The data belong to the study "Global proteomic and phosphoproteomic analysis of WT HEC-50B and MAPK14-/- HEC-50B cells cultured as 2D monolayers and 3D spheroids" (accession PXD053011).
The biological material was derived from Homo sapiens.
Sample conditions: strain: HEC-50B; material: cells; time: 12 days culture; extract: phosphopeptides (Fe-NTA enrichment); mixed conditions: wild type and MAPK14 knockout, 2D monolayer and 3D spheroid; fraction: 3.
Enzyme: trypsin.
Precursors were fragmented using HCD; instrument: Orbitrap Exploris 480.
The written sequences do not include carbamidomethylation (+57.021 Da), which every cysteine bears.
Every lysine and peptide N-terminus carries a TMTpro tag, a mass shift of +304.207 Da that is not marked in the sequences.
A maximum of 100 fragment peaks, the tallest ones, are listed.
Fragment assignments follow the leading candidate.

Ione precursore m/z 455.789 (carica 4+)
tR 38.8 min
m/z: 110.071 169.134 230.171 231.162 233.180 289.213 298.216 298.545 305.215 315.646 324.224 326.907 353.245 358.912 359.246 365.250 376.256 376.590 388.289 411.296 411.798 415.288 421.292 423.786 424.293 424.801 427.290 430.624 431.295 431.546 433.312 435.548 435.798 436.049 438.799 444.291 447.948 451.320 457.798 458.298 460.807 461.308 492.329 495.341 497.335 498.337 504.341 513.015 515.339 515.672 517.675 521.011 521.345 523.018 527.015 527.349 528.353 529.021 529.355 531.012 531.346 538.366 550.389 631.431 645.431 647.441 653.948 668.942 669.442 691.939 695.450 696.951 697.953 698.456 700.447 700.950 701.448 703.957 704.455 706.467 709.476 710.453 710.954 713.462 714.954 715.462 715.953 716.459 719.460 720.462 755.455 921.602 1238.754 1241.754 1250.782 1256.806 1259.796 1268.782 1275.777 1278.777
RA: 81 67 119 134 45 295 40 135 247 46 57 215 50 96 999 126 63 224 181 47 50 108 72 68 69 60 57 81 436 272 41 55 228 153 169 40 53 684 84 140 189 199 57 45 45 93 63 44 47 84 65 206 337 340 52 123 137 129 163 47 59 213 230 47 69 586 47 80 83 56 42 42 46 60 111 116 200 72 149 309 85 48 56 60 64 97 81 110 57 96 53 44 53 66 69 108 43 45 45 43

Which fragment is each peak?
451.320 y1 +K, 550.389 y2 +V, 647.441 y3 +P, 324.224 y3++, 231.162 b1++ +R, 298.545 b2+++ +K, 433.312 y1-H2O, 716.459 y4-H3PO4, 631.431 y6-H3PO4++, 438.799 b2-NH3++, 495.341 b3-NH3++, 538.366 b4-H3PO4++, 431.295 p-H3PO4++++, 305.215 cleaved tag, 431.546 p-H3PO4++++ M+1

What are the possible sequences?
{"RKIS[Phospho]PVK": "99%"}

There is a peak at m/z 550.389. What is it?
The signal at m/z 550.389 is annotated y2: the last 2 residues (VK), charge 1+.

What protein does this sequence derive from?
Tyrosyl-DNA phosphodiesterase 1 (TDP1, Q9NUW8), residues 58 to 64.

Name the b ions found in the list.
b1 and b2.

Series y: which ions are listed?
y1, y2 and y3.